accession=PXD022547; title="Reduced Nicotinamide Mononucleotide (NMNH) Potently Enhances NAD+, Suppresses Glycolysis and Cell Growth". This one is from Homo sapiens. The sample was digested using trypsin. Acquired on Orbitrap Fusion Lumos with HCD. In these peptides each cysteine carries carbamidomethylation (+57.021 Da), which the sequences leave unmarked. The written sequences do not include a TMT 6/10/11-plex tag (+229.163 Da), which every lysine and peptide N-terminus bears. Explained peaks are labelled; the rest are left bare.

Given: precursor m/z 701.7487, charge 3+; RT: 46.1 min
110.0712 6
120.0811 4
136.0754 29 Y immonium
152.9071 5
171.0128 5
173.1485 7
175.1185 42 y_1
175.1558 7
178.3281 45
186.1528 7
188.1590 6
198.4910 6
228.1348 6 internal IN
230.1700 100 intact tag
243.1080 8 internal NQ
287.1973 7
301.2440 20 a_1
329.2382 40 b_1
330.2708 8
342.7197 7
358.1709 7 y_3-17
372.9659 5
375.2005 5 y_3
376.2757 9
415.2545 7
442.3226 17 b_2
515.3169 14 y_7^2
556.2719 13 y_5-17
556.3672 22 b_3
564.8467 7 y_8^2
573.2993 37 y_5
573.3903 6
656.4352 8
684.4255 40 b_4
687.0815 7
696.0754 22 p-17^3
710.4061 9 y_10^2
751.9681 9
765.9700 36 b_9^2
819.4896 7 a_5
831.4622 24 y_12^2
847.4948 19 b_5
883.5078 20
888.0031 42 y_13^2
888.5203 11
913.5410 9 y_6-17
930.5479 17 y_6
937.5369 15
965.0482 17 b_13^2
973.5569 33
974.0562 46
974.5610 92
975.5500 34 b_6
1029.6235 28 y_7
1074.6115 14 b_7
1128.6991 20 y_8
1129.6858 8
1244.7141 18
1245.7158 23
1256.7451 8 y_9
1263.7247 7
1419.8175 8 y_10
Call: VINQYQVVKPTAER
Confidence in the match: 0.99
Next best: nothing close
PTMs: only the fixed ones
Elemental formula: C89[13C]8H161N23[15N]2O26
Theoretical neutral mass: 2102.2254 Da
Cleavages seen: 11 of 13
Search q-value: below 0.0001
Protein match: Ubiquitin carboxyl-terminal hydrolase 10 (USP10, Q14694)
Stretches of unproven order: P10-T11, A12-E13